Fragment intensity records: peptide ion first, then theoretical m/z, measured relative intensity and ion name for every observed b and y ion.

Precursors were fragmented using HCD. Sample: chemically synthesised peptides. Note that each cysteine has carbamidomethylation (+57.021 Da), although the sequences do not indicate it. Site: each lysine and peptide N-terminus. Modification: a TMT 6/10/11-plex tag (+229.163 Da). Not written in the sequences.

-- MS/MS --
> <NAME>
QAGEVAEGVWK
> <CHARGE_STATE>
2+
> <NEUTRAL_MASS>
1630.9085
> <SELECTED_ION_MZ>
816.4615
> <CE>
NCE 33
"m/e","abundance","Annotation"
"358.229","100.0","b(1)"
"376.276","75.0","y(1)"
"429.266","43.0","b(2)"
"486.287","17.0","b(3)"
"562.355","78.0","y(2)"
"615.330","65.0","b(4)"
"661.423","11.0","y(3)"
"714.398","42.0","b(5)"
"718.445","52.0","y(4)"
"785.435","29.0","b(6)"
"847.488","21.0","y(5)"
"914.478","28.0","b(7)"
"918.525","33.0","y(6)"
"971.500","20.0","b(8)"
"1017.593","14.0","y(7)"
"1070.568","27.0","b(9)"
"1146.636","3.0","y(8)"
"1203.657","14.0","y(9)"
"1256.647","8.0","b(10)"
"1274.694","21.0","y(10)"

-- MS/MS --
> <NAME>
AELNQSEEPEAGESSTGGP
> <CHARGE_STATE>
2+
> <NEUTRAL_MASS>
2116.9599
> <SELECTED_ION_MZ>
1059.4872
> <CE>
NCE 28
"m/e","abundance","Annotation"
"116.071","7.0","y(1)"
"173.092","11.0","y(2)"
"230.114","9.0","y(3)"
"301.207","2.0","b(1)"
"331.161","11.0","y(4)"
"418.193","6.0","y(5)"
"430.250","3.0","b(2)"
"505.225","7.0","y(6)"
"543.334","5.0","b(3)"
"657.377","8.0","b(4)"
"691.289","9.0","y(8)"
"762.326","7.0","y(9)"
"785.435","17.0","b(5)"
"872.468","9.0","b(6)"
"988.422","32.0","y(11)"
"1001.510","26.0","b(7)"
"1130.553","100.0","b(8)"
"1227.605","3.0","b(9)"
"1356.648","18.0","b(10)"
"1427.685","20.0","b(11)"
"1484.707","5.0","b(12)"
"1613.749","10.0","b(13)"
"1700.781","4.0","b(14)"

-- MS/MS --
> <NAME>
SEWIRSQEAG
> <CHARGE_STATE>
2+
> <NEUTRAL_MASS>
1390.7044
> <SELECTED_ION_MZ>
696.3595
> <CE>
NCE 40
"m/e","abundance","Annotation"
"147.076","13.0","y(2)"
"276.119","3.0","y(3)"
"317.202","23.0","b(1)"
"404.178","4.0","y(4)"
"446.245","75.0","b(2)"
"451.258","21.0","b(5)^2"
"494.774","16.0","b(6)^2"
"558.804","8.0","b(7)^2"
"623.325","19.0","b(8)^2"
"632.324","100.0","b(3)"
"647.311","12.0","y(6)"
"745.408","42.0","b(4)"
"760.395","11.0","y(7)"
"946.474","28.0","y(8)"
"1075.517","9.0","y(9)"

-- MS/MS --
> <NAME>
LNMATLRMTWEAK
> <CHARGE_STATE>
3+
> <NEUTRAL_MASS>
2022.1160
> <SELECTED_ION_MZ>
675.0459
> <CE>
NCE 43
"m/e","abundance","Annotation"
"343.254","51.0","b(1)"
"376.276","100.0","y(1)"
"447.313","51.0","y(2)"
"457.297","34.0","b(2)"
"515.307","7.0","b(7)^2"
"576.355","31.0","y(3)"
"588.338","23.0","b(3)"
"659.375","32.0","b(4)"
"718.400","4.0","y(10)^2"
"760.422","27.0","b(5)"
"762.435","20.0","y(4)"
"788.912","9.0","b(11)^2"
"824.431","3.0","b(12)^2"
"840.942","7.0","y(12)^2"
"863.482","13.0","y(5)"
"873.507","8.0","b(6)"
"994.523","11.0","y(6)"

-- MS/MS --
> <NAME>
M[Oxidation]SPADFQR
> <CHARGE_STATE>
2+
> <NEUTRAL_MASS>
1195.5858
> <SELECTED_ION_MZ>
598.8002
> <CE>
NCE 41
"m/e","abundance","Annotation"
"175.119","59.0","y(1)"
"303.178","7.0","y(2)"
"367.185","1.0","y(6)^2"
"377.206","7.0","b(1)"
"450.246","100.0","y(3)"
"464.238","6.0","b(2)"
"565.273","4.0","y(4)"
"632.328","3.0","b(4)"
"636.310","3.0","y(5)"
"733.363","47.0","y(6)"
"747.354","11.0","b(5)"
"820.395","22.0","y(7)"
"894.423","1.0","b(6)"

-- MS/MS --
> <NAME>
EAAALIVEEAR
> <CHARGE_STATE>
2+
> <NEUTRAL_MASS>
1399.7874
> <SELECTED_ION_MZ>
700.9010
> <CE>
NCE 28
"m/e","abundance","Annotation"
"175.119","43.0","y(1)"
"246.156","100.0","y(2)"
"359.213","37.0","b(1)"
"375.199","26.0","y(3)"
"430.250","18.0","b(2)"
"501.287","17.0","b(3)"
"504.241","6.0","y(4)"
"572.324","23.0","b(4)"
"603.310","14.0","y(5)"
"685.408","52.0","b(5)"
"716.394","18.0","y(6)"
"798.492","57.0","b(6)"
"829.478","12.0","y(7)"
"897.561","23.0","b(7)"
"900.515","16.0","y(8)"
"971.552","16.0","y(9)"
"1026.603","27.0","b(8)"
"1042.589","29.0","y(10)"
"1155.646","40.0","b(9)"
"1226.683","12.0","b(10)"

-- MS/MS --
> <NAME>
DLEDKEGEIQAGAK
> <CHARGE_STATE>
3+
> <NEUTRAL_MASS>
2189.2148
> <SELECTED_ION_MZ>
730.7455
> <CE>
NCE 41
"m/e","abundance","Annotation"
"345.197","100.0","b(1)"
"376.276","66.0","y(1)"
"447.313","24.0","y(2)"
"458.281","27.0","b(2)"
"504.334","73.0","y(3)"
"530.308","10.0","b(5)^2"
"575.371","66.0","y(4)"
"587.324","33.0","b(3)"
"594.829","16.0","b(6)^2"
"623.340","18.0","b(7)^2"
"687.861","72.0","b(8)^2"
"702.351","92.0","b(4)"
"703.430","17.0","y(5)"
"744.403","16.0","b(9)^2"
"802.456","3.0","y(11)^2"
"808.433","17.0","b(10)^2"
"816.514","18.0","y(6)"
"843.951","5.0","b(11)^2"
"866.978","2.0","y(12)^2"
"872.462","6.0","b(12)^2"
"907.980","2.0","b(13)^2"
"923.520","5.0","y(13)^2"
"945.557","4.0","y(7)"
"1002.578","20.0","y(8)"
"1059.609","3.0","b(5)"
"1131.621","8.0","y(9)"
"1245.673","3.0","b(7)"
"1374.715","8.0","b(8)"
"1487.799","2.0","b(9)"

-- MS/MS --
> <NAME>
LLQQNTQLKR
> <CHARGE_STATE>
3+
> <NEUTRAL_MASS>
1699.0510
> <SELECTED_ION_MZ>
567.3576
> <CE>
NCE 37
"m/e","abundance","Annotation"
"175.119","76.0","y(1)"
"266.692","4.0","y(2)^2"
"323.234","6.0","y(3)^2"
"343.254","66.0","b(1)"
"387.263","8.0","y(4)^2"
"437.787","10.0","y(5)^2"
"456.338","74.0","b(2)"
"494.809","8.0","y(6)^2"
"532.377","6.0","y(2)"
"558.838","18.0","y(7)^2"
"584.397","72.0","b(3)"
"622.867","44.0","y(8)^2"
"645.461","6.0","y(3)"
"679.409","100.0","y(9)^2"
"712.456","38.0","b(4)"
"763.477","66.0","b(9)^2"
"826.498","22.0","b(5)"
"874.567","8.0","y(5)"
"927.546","12.0","b(6)"
"988.610","12.0","y(6)"
"1055.605","12.0","b(7)"
"1116.669","12.0","y(7)"
"1168.689","6.0","b(8)"
"1244.727","8.0","y(8)"
"1357.811","4.0","y(9)"

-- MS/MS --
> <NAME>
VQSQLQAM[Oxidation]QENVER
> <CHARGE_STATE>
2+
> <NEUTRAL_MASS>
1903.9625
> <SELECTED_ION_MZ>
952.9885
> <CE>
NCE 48
"m/e","abundance","Annotation"
"175.119","94.0","y(1)"
"304.162","13.0","y(2)"
"329.239","100.0","b(1)"
"403.230","11.0","y(3)"
"457.297","71.0","b(2)"
"517.273","31.0","y(4)"
"544.329","35.0","b(3)"
"646.315","7.0","y(5)"
"672.388","73.0","b(4)"
"774.374","9.0","y(6)"
"785.472","30.0","b(5)"
"913.530","17.0","b(6)"
"984.568","7.0","b(7)"

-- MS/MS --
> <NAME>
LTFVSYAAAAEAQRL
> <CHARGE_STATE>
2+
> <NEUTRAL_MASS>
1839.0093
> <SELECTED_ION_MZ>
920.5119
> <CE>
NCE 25
"m/e","abundance","Annotation"
"288.203","5.4","y(2)"
"343.254","83.9","b(1)"
"416.262","6.5","y(3)"
"444.302","41.9","b(2)"
"487.299","48.4","y(4)"
"591.370","48.4","b(3)"
"616.341","12.9","y(5)"
"687.378","14.0","y(6)"
"690.439","67.7","b(4)"
"758.416","19.4","y(7)"
"777.471","36.5","b(5)"
"829.453","31.2","y(8)"
"854.965","100.0","b(14)^2"
"900.490","28.0","y(9)"
"940.534","18.3","b(6)"
"1011.571","29.0","b(7)"
"1063.553","21.5","y(10)"
"1082.608","23.7","b(8)"
"1150.585","68.8","y(11)"
"1153.646","19.4","b(9)"
"1224.683","14.0","b(10)"
"1249.654","30.1","y(12)"
"1353.725","21.5","b(11)"
"1396.722","19.4","y(13)"
"1497.770","51.6","y(14)"

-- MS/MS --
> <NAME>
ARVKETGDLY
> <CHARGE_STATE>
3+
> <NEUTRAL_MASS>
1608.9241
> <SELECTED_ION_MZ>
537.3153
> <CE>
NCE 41
"m/e","abundance","Annotation"
"182.081","40.5","y(1)"
"229.158","7.1","b(2)^2"
"295.165","4.8","y(2)"
"301.207","4.8","b(1)"
"457.308","4.8","b(2)"
"521.842","7.1","b(5)^2"
"556.377","9.5","b(3)"
"600.877","11.9","b(7)^2"
"658.390","100.0","b(8)^2"

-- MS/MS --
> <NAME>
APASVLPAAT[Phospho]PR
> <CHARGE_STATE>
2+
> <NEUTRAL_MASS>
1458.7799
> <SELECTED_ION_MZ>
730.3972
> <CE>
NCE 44
"m/e","abundance","Annotation"
"175.119","44.0","y(1)"
"272.172","100.0","y(2)"
"301.207","68.0","b(1)"
"398.260","6.0","b(2)"
"469.297","10.0","b(3)"
"556.329","35.0","b(4)"
"655.398","33.0","b(5)"
"768.482","16.0","b(6)"
"865.534","2.0","b(7)"
"936.572","3.0","b(8)"

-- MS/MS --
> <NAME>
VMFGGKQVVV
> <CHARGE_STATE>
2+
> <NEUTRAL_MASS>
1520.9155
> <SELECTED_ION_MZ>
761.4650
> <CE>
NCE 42
"m/e","abundance","Annotation"
"217.155","2.0","y(2)"
"329.239","100.0","b(1)"
"460.279","59.0","b(2)"
"539.828","29.0","b(6)^2"
"603.857","76.0","b(7)^2"
"607.348","22.0","b(3)"
"653.391","27.0","b(8)^2"
"664.369","14.0","b(4)"
"702.926","9.0","b(9)^2"
"721.390","13.0","b(5)"
"801.540","4.0","y(5)"
"858.561","6.0","y(6)"
"915.582","11.0","y(7)"
"1062.651","8.0","y(8)"
"1078.648","2.0","b(6)"
"1193.691","10.0","y(9)"